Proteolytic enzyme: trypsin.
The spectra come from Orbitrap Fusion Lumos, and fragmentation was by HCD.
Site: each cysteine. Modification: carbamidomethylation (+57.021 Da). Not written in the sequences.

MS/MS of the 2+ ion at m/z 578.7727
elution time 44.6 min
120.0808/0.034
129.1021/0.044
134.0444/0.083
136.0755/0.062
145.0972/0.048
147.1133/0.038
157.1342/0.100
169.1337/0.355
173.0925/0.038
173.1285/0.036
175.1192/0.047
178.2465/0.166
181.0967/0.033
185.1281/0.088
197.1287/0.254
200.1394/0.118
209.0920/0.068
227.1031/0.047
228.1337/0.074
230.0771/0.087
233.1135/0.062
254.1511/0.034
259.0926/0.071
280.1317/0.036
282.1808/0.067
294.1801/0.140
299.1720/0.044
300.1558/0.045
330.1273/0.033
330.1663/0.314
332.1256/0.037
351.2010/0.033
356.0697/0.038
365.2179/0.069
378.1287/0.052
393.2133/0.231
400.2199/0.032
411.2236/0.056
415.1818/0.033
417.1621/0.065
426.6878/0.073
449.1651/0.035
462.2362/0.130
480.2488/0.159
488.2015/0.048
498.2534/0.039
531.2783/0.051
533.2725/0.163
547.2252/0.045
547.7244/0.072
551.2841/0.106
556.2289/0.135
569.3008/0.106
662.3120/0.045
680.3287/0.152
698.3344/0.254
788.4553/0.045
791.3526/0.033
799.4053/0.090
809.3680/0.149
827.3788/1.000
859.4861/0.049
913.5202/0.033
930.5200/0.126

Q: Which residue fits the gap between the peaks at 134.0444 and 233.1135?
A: Gap 99.0691: valine (V), residue mass 99.0684.

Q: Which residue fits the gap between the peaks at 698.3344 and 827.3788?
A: The gap equals 129.0444 and corresponds to glutamate (E), which has a residue mass of 129.0426.

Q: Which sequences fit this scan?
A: EPLASAEEPVD, very high, 99%

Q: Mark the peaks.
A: 827.3788 -> b8 | 169.1337 -> internal-PV-CO | 330.1663 -> y3 | 197.1287 -> internal-PV | 698.3344 -> b7 | 393.2133 -> b4-H2O | 480.2488 -> b5-H2O | 680.3287 -> b7-H2O | 809.3680 -> b8-H2O | 551.2841 -> b6-H2O | 157.1342 -> internal-LA-CO | 185.1281 -> internal-LA | 134.0444 -> y1 | 259.0926 -> internal-EE | 209.0920 -> b2-H2O | 282.1808 -> internal-PLA | 417.1621 -> internal-SAEE | 233.1135 -> y2 | 411.2236 -> b4 | 227.1031 -> b2 | 498.2534 -> b5 | 330.1273 -> internal-AEE